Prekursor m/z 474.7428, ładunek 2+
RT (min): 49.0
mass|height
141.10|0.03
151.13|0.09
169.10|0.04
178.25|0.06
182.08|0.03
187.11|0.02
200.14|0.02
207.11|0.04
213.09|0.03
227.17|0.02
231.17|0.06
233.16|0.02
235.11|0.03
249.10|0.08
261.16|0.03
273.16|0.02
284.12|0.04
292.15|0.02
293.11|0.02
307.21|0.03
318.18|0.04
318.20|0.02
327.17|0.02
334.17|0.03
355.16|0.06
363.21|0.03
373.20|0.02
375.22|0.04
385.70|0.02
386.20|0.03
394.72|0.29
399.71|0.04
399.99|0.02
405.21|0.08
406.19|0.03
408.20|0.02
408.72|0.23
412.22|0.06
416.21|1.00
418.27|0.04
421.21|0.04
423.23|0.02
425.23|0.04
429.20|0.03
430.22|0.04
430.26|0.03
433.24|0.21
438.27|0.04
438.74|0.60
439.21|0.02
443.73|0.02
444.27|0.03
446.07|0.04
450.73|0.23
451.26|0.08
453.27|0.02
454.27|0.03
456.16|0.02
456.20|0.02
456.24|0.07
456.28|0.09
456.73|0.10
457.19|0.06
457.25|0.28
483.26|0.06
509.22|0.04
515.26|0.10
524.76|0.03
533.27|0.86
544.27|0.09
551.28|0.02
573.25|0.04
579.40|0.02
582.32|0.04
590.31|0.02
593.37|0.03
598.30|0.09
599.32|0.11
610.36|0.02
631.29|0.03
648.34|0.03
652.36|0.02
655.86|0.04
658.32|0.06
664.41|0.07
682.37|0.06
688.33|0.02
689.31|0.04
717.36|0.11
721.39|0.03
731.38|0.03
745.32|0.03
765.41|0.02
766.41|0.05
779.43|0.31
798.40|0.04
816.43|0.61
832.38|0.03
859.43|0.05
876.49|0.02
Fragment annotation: 416.21 = y4, 533.27 = b5, 515.26 = b5-H2O, 544.27 = y5, 405.21 = b4, 859.43 = b8, 318.18 = b3, 731.38 = b7, 327.17 = internal-QPT
Candidate: GLFSQPTQA
Assignment confidence: leaning, 65%
Lower-ranked matches: QIYQPTQA, doubtful, 30%
More than one peptide fits the precursor and some of the fragments.
Observed mass: 947.471 Da

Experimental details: Sample species: Homo sapiens. Sample conditions: material: CD34-enriched hematopoietic progenitor cells from mobilized blood; clinical group: benign (no hematological malignancy); extract: HLA class I peptides (W6/32 immunoaffinity); method: nano-LC-MS/MS, Orbitrap Fusion Lumos, CID, positive. No protease was used to prepare these peptides. Ions fragmented via CID.